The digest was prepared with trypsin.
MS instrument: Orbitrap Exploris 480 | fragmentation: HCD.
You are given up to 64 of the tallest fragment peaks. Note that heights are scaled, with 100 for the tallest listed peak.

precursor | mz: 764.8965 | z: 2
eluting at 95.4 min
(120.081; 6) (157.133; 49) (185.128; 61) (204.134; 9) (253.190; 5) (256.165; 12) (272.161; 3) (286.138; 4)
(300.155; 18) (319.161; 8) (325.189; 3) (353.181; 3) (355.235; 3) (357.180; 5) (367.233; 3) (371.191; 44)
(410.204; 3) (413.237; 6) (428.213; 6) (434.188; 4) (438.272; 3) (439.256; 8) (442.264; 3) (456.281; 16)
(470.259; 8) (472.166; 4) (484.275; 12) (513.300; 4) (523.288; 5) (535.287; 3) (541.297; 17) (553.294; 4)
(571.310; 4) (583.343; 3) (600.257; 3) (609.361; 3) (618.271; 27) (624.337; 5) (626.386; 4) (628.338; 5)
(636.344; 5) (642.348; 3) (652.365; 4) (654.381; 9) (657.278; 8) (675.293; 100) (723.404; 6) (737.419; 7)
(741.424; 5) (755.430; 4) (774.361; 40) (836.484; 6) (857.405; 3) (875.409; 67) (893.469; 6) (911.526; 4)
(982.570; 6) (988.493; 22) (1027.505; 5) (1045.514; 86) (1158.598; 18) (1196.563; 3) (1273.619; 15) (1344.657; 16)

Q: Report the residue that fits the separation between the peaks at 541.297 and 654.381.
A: That is a gap of 113.084, so it matches leucine or isoleucine (L/I) (residue mass 113.084).

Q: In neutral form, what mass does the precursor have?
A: By the relation M = (m/z − 1.00728) × 2, M is 1527.778 Da.

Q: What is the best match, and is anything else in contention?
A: ALADLGLTVGPSDDGK (0.99)

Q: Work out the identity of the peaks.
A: a2 at 157.133 | b2 at 185.128 | y2 at 204.134 | b3 at 256.165 | int GLT at 272.161 | int DLG at 286.138 | int LAD at 300.155 | y3 at 319.161 | b4-H2O at 353.181 | b4 at 371.191 | int LADL at 413.237 | y4 at 434.188 | a5 at 456.281 | int PSDDG at 472.166 | b5 at 484.275 | a6 at 513.300 | b6-H2O at 523.288 | b6 at 541.297 | y6-H2O at 600.257 | y6 at 618.271 | a7 at 626.386 | b7 at 654.381 | y7-H2O at 657.278 | y7 at 675.293 | b8-H2O at 737.419 | b8 at 755.430 | y8 at 774.361 | b9-H2O at 836.484 | y9-H2O at 857.405 | y9 at 875.409 | b10 at 911.526 | y10 at 988.493 | y11-H2O at 1027.505 | y11 at 1045.514 | y12 at 1158.598 | y13 at 1273.619 | y14 at 1344.657